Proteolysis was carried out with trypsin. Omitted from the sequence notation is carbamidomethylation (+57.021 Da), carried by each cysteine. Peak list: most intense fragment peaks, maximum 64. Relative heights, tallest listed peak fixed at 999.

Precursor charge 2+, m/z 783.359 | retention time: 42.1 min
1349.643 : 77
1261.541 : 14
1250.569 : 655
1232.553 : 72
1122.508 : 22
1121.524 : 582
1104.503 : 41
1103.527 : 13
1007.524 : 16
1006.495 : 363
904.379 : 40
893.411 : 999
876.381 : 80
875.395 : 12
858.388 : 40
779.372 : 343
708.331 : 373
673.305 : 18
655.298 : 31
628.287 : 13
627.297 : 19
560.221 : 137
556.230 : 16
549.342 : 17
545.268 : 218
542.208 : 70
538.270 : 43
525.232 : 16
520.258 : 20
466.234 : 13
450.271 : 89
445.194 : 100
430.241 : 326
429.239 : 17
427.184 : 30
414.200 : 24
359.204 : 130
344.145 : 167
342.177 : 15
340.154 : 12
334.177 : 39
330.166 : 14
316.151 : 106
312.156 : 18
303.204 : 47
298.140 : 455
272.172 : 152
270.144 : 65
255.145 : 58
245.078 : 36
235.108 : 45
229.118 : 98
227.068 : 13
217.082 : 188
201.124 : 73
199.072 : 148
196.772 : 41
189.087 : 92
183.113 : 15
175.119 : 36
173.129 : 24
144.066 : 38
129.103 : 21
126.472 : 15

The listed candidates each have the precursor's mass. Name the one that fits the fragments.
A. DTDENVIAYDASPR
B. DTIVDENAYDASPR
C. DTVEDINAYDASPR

DTVEDINAYDASPR, labeled C.

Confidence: 0.99
What each peak is: 175.119 -> y1, 272.172 -> y2, 359.204 -> y3, 430.241 -> y4, 545.268 -> y5, 708.331 -> y6, 779.372 -> y7, 893.411 -> y8, 1006.495 -> y9, 1121.524 -> y10, 1250.569 -> y11, 1349.643 -> y12, 217.082 -> b2, 316.151 -> b3, 445.194 -> b4, 560.221 -> b5, 673.305 -> b6, 858.388 -> b8, 255.145 -> y2-NH3, 342.177 -> y3-NH3, 875.395 -> y8-H2O, 876.381 -> y8-NH3, 1104.503 -> y10-NH3, 1232.553 -> y11-H2O, 199.072 -> b2-H2O, 298.140 -> b3-H2O, 427.184 -> b4-H2O, 542.208 -> b5-H2O, 655.298 -> b6-H2O, 189.087 -> a2, 173.129 -> internal-TV-CO, 183.113 -> internal-TV-H2O, 201.124 -> internal-TV, 227.068 -> internal-ED-H2O, 229.118 -> internal-VE, 235.108 -> internal-AY, 245.078 -> internal-ED, 312.156 -> internal-TVE-H2O, 330.166 -> internal-TVE, 344.145 -> internal-VED, 414.200 -> internal-DINA